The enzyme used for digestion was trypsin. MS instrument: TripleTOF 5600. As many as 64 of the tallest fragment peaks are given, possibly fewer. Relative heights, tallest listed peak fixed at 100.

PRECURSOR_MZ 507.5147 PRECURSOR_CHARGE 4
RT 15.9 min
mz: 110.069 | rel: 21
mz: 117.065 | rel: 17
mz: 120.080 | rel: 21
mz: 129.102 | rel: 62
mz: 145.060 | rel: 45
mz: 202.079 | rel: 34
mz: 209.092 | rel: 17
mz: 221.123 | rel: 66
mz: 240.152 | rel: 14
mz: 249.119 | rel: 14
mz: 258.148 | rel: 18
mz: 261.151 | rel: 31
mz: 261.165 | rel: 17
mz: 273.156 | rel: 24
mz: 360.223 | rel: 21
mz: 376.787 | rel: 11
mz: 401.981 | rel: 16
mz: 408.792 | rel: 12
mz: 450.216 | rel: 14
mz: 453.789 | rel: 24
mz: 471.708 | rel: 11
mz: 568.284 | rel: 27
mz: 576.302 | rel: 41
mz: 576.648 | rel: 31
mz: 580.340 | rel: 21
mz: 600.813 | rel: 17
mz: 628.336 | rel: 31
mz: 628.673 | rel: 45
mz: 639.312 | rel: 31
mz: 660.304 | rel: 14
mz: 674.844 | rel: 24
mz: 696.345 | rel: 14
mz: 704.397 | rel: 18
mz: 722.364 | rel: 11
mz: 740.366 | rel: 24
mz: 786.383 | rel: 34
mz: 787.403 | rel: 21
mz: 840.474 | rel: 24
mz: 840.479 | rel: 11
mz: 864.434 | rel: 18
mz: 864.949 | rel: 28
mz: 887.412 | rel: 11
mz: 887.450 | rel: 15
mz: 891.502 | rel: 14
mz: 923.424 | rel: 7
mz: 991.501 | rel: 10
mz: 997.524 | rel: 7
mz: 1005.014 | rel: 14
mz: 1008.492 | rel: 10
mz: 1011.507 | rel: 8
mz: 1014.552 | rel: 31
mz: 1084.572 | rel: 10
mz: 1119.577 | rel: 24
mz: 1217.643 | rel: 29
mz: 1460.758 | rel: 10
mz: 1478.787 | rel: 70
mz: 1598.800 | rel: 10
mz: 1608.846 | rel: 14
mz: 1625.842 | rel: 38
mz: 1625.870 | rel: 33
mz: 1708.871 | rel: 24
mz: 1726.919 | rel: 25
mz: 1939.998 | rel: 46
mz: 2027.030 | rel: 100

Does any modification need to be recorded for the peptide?
Nope.

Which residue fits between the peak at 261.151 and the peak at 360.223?
Here the gap is 99.072, a match for valine (V) with its residue mass of 99.068.

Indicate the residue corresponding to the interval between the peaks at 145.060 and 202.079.
That is a gap of 57.019, so it matches glycine (G) (residue mass 57.021).

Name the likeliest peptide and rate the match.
{"SGGVTFAARPQDHSQKVNK": "very high"}

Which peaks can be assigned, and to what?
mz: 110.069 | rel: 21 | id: immonium H
mz: 117.065 | rel: 17 | id: a2
mz: 120.080 | rel: 21 | id: immonium F
mz: 129.102 | rel: 62 | id: y1-H2O
mz: 145.060 | rel: 45 | id: b2
mz: 202.079 | rel: 34 | id: b3
mz: 209.092 | rel: 17 | id: ?
mz: 221.123 | rel: 66 | id: ?
mz: 240.152 | rel: 14 | id: ?
mz: 249.119 | rel: 14 | id: ?
mz: 258.148 | rel: 18 | id: ?
mz: 261.151 | rel: 31 | id: y2
mz: 261.165 | rel: 17 | id: ?
mz: 273.156 | rel: 24 | id: ?
mz: 360.223 | rel: 21 | id: y3
mz: 376.787 | rel: 11 | id: ?
mz: 401.981 | rel: 16 | id: ?
mz: 408.792 | rel: 12 | id: ?
mz: 450.216 | rel: 14 | id: ?
mz: 453.789 | rel: 24 | id: ?
mz: 471.708 | rel: 11 | id: ?
mz: 568.284 | rel: 27 | id: ?
mz: 576.302 | rel: 41 | id: y15(3+)
mz: 576.648 | rel: 31 | id: ?
mz: 580.340 | rel: 21 | id: ?
mz: 600.813 | rel: 17 | id: ?
mz: 628.336 | rel: 31 | id: y17(3+)
mz: 628.673 | rel: 45 | id: y17(3+) iso1
mz: 639.312 | rel: 31 | id: ?
mz: 660.304 | rel: 14 | id: ?
mz: 674.844 | rel: 24 | id: ?
mz: 696.345 | rel: 14 | id: ?
mz: 704.397 | rel: 18 | id: ?
mz: 722.364 | rel: 11 | id: ?
mz: 740.366 | rel: 24 | id: ?
mz: 786.383 | rel: 34 | id: ?
mz: 787.403 | rel: 21 | id: ?
mz: 840.474 | rel: 24 | id: y7
mz: 840.479 | rel: 11 | id: ?
mz: 864.434 | rel: 18 | id: ?
mz: 864.949 | rel: 28 | id: ?
mz: 887.412 | rel: 11 | id: ?
mz: 887.450 | rel: 15 | id: ?
mz: 891.502 | rel: 14 | id: ?
mz: 923.424 | rel: 7 | id: ?
mz: 991.501 | rel: 10 | id: ?
mz: 997.524 | rel: 7 | id: ?
mz: 1005.014 | rel: 14 | id: ?
mz: 1008.492 | rel: 10 | id: ?
mz: 1011.507 | rel: 8 | id: ?
mz: 1014.552 | rel: 31 | id: ?
mz: 1084.572 | rel: 10 | id: ?
mz: 1119.577 | rel: 24 | id: ?
mz: 1217.643 | rel: 29 | id: ?
mz: 1460.758 | rel: 10 | id: y13-H2O
mz: 1478.787 | rel: 70 | id: y13
mz: 1598.800 | rel: 10 | id: ?
mz: 1608.846 | rel: 14 | id: y14-NH3
mz: 1625.842 | rel: 38 | id: y14
mz: 1625.870 | rel: 33 | id: ?
mz: 1708.871 | rel: 24 | id: y15-H2O
mz: 1726.919 | rel: 25 | id: y15
mz: 1939.998 | rel: 46 | id: y18
mz: 2027.030 | rel: 100 | id: p

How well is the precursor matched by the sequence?
Referenced to the computed m/z of 507.5159, the error is -2.3 ppm.

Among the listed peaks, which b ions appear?
b2 and b3.